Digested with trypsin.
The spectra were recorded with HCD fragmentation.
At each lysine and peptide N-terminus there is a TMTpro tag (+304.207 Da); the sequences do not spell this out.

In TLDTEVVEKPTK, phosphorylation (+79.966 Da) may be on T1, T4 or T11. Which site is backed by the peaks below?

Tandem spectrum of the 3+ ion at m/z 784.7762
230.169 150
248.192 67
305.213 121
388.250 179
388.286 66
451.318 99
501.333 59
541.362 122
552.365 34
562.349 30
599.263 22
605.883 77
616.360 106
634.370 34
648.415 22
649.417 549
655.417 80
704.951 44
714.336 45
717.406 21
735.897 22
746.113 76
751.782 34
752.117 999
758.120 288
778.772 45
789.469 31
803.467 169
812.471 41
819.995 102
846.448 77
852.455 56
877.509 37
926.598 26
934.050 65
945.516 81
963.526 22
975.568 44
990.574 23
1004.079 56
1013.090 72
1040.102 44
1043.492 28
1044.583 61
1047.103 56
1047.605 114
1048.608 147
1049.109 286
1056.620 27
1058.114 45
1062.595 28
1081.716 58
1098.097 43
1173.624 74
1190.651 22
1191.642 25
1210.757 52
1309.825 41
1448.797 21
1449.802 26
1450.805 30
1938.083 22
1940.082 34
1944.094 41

The peptide is T[Phospho]LDTEVVEKPTK; the site is T1. The site that agrees with b3 at 714.336, y9++ at 819.995 and y11++ at 934.050 is T1 and not T4. The ion evidence from y4++ at 541.362, y3 at 649.417 and y9++ at 819.995 matches a modified T1 and not a modification on T11.

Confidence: secure
Identified fragments: intact tag 305.213, y1 451.318, b2-H3PO4 501.333, y4++ 541.362, y2 552.365, internal-EK 562.349, y5++ 605.883, b3-H3PO4 616.360, y3 649.417, y6++ 655.417, y7++ 704.951, b3 714.336, b4-H3PO4 717.406, precursor-H3PO4+++ 752.117, precursor-H2O+++ 778.772, b9-H3PO4++ 803.467, y9++ 819.995, b5-H3PO4 846.448, b9++ 852.455, y10++ 877.509, y11++ 934.050, b6-H3PO4 945.516, b6 1043.492, b7-H3PO4 1044.583, y4 1081.716, b8-H3PO4 1173.624, y5 1210.757, y6 1309.825